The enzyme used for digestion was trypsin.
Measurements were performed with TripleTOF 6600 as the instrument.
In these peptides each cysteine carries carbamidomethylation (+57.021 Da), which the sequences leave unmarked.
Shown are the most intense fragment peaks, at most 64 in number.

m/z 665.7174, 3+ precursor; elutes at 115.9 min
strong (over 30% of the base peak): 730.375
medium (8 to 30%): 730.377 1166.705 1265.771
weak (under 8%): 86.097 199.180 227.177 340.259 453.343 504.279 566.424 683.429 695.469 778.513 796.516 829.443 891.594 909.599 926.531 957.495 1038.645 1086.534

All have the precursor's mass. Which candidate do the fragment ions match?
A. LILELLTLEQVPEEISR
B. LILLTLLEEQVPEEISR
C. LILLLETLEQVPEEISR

C fits best. b and y ions matched to peaks: 13 for A, 12 for B and 15 for C.

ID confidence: very high
Fragment ions: 730.375 -> y6+; 1166.705 -> b10+; 1265.771 -> b11+; 1038.645 -> b9+; 829.443 -> y7+; 796.516 -> b7+; 227.177 -> b2+; 957.495 -> y8+; 86.097 -> immonium L/I; 566.424 -> b5+; 695.469 -> b6+; 909.599 -> b8+; 199.180 -> a2+; 1086.534 -> y9+; 891.594 -> b8-H2O+; 340.259 -> b3+; 453.343 -> b4+; 778.513 -> b7-H2O+; 504.279 -> y4+